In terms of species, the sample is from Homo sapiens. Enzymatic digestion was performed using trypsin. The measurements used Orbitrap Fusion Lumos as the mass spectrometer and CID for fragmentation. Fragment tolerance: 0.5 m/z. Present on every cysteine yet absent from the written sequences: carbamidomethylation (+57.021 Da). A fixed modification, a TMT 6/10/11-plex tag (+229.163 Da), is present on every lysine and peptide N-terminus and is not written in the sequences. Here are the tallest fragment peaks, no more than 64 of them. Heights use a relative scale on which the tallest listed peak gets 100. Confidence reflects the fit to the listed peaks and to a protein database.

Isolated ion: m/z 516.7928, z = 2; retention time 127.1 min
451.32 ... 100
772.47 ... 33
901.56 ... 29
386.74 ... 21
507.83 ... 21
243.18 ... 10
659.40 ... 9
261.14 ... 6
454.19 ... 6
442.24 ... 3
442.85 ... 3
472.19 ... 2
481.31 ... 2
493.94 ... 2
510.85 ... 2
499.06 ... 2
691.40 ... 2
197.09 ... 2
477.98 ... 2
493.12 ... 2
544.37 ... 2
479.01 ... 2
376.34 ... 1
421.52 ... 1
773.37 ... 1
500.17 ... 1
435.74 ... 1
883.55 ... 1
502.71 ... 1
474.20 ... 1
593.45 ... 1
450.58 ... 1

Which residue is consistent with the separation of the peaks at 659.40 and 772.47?
Measured gap 113.07 versus residue mass 113.08: a match to leucine or isoleucine (L/I).

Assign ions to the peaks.
| m/z | ion |
|---|---|
| 261.14 | y2 +EL |
| 659.40 | b4 |
| 772.47 | b5 +L |
| 901.56 | b6 +E |
| 243.18 | y2-18 |
| 507.83 | parent-18^2 |
| 773.37 | b5 M+1 |

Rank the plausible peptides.
ISNDLEL
Conf.: 98%
Other candidates: none found

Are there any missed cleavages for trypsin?
No site was missed.

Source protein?
MAP/microtubule affinity-regulating kinase 4 (MARK4, Q96L34), residues 746 to 752.